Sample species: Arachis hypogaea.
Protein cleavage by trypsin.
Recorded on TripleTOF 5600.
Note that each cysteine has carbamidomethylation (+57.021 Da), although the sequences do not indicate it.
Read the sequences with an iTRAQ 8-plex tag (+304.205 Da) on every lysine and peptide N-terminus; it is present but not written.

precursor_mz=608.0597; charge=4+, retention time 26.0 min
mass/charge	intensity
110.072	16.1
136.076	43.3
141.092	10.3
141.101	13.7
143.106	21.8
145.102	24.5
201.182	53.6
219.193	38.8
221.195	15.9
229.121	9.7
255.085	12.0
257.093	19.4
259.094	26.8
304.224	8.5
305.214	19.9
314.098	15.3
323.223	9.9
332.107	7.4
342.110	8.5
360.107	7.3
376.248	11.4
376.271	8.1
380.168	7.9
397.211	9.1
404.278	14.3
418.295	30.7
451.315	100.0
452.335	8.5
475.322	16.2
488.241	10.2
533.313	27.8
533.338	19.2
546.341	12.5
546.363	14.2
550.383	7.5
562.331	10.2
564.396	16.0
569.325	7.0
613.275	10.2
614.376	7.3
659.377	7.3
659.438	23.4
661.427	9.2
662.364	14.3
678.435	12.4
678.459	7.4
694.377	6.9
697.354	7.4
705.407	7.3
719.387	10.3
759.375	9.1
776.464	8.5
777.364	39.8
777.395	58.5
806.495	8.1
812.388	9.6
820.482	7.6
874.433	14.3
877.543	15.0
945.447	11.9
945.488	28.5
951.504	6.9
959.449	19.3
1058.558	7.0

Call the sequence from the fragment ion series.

Precursor m/z = 608.0597, charge = 4+, neutral mass = 2428.210 Da.

Stepping through the y ions from the C-terminus, beginning from water plus a proton (19.018):
y1 451.315: +432.297 = K(+304.21)
y2 564.396: +113.081 = L/I
y3 678.435: +114.039 = N
y4 806.495: +128.060 = Q
y5 877.543: +71.048 = A
Subtracting the last y ion from MH+: 1551.67 = a stretch of undetermined residues

The b-ion series, read from the N-terminus, with a start of 1.007 (one proton):
b1 418.295: +417.288 = L/I with the terminal +304.21
b2 533.313: +115.018 = D
b3 662.364: +129.051 = E
b4 777.395: +115.031 = D
b5 874.433: +97.038 = P
b6 945.488: +71.055 = A
b7 1058.558: +113.070 = L/I

b 1058.558 plus y 877.543 differs from the neutral mass plus two protons by 494.12 = a stretch of undetermined residues

Reading, N- to C-terminus: LDEDPAL<494.12>AQNLK (unresolved stretches are given as masses). Mass does not tell L from I, so L stands for either.

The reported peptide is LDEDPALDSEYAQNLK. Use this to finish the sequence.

494.12 Da is DSEY, whose residues add up to 494.165.
Its calculated mass is 2428.258 Da, and the precursor gives 2428.210.

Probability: 0.99
Annotated peaks: y1 at 451.32 | y2 at 564.40 | y3 at 678.44 | y4 at 806.50 | y5 at 877.54 | b1 at 418.30 | b2 at 533.31 | b3 at 662.36 | b4 at 777.40 | b5 at 874.43 | b6 at 945.49 | b7 at 1058.56 | y3-NH3 at 661.43 | b4-H2O at 759.38 | internal DSE-H2O at 314.10 | internal DSE at 332.11 | internal PALDSE at 613.28 | imm Y at 136.08